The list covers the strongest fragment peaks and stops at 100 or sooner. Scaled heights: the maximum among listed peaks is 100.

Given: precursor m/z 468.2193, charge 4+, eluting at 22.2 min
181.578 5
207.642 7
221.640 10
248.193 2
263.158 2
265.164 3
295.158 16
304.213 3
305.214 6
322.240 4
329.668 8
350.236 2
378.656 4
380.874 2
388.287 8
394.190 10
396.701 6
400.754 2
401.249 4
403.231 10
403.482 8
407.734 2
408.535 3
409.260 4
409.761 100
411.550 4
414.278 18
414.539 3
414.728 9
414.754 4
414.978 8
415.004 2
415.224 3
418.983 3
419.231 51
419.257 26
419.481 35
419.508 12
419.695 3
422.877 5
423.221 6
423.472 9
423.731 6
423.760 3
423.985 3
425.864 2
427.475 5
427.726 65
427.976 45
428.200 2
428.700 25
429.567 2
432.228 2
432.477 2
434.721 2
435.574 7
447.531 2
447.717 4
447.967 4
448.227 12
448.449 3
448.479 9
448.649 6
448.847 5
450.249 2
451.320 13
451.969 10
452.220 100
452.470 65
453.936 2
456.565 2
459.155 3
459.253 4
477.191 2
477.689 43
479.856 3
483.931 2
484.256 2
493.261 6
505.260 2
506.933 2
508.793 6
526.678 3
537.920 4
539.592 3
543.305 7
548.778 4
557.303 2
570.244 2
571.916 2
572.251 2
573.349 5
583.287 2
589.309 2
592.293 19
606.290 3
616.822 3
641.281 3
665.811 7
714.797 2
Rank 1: (tmtpro)-HM(ox)S(ph)ES(ph)PNRK(tmtpro), 0.99
Elemental formula: C59[13C]14H124N18[15N]4O28P2S
Precursor mass error: -1.1 ppm
Explained intensity: 46%
Bond coverage: 7 of 8
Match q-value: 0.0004
Organism: Mus musculus
Order not fixed by the main ion series: P6-N7
Peak labels: 221.640 (b1++); 295.158 (b2++); 304.213 (y2++); 305.214 (whole tag); 329.668 (b3-H3PO4++); 378.656 (b3++); 394.190 (b4-H3PO4++); 401.249 (y4-NH3++); 409.761 (y4++); 414.278 (a1); 451.320 (y1); 452.220 (precursor-CH4SO++++); 452.470 (precursor-CH4SO++++ M+1); 477.689 (b5-H3PO4++); 484.256 (y5-H2O++); 493.261 (y5++); 508.793 (y6-H3PO4++); 526.678 (b5++); 548.778 (y6-H2O++); 589.309 (b2); 592.293 (y7-H3PO4++); 641.281 (y7++); 665.811 (y8-H3PO4++); 714.797 (y8++)

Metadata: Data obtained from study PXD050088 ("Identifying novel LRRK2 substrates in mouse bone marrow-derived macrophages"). Sample source (organism): Mus musculus. Sample conditions: material: bone marrow-derived macrophages. Cleaved with trypsin. Tandem mass spectra were obtained on Orbitrap Eclipse by means of CID fragmentation.